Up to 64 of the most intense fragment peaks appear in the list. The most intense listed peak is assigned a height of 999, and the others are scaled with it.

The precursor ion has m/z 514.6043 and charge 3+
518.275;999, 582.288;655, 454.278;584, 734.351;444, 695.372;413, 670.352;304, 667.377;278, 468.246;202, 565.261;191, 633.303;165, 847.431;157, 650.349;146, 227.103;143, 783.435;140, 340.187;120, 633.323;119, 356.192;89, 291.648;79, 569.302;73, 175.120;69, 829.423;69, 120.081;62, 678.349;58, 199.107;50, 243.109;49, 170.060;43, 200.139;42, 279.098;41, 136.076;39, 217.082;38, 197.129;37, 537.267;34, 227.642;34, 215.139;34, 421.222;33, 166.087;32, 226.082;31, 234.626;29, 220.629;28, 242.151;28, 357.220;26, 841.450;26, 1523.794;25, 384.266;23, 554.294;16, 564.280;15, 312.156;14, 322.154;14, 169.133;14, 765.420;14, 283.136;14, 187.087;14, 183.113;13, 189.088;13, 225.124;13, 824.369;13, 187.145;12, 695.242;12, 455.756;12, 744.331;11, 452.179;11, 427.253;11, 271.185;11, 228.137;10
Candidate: PEIQNILTDPVM(ox)R
Confidence: 99%
Precursor error: -0.6 ppm
Matched intensity: 84%
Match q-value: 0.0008
Cleavage: one end was not made by the enzyme
Peaks accounted for: internal PV-CO (169.133) | y1 (175.120) | internal LT-CO (187.145) | internal TD-CO (189.088) | internal PV (197.129) | a2 (199.107) | internal LT (215.139) | internal TD (217.082) | b2 (227.103) | internal IQ (242.151) | internal QN (243.109) | internal DPV (312.156) | y2 (322.154) | b3 (340.187) | internal IQN (356.192) | y3 (421.222) | y4-CH4SO (454.278) | b4 (468.246) | y4 (518.275) | a5 (554.294) | b5-H2O (564.280) | b5-NH3 (565.261) | y5-CH4SO (569.302) | b5 (582.288) | y5 (633.303) | a6 (667.377) | y6-CH4SO (670.352) | b6-NH3 (678.349) | b6 (695.372) | y6 (734.351) | y7-CH4SO (783.435) | y7-H2O (829.423) | y7 (847.431)

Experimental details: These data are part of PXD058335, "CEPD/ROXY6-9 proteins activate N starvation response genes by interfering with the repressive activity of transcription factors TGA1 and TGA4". Material from Arabidopsis thaliana was analysed. Recorded for this sample: strain: Col-0; material: root; treatment: biotin 150 µM, 1 h; extract: streptavidin pull-down of biotinylated proteins. The digesting enzyme was trypsin. Instrument = Q Exactive HF. Fragment m/z values are singly charged equivalents where a charge could be assigned, and as recorded otherwise.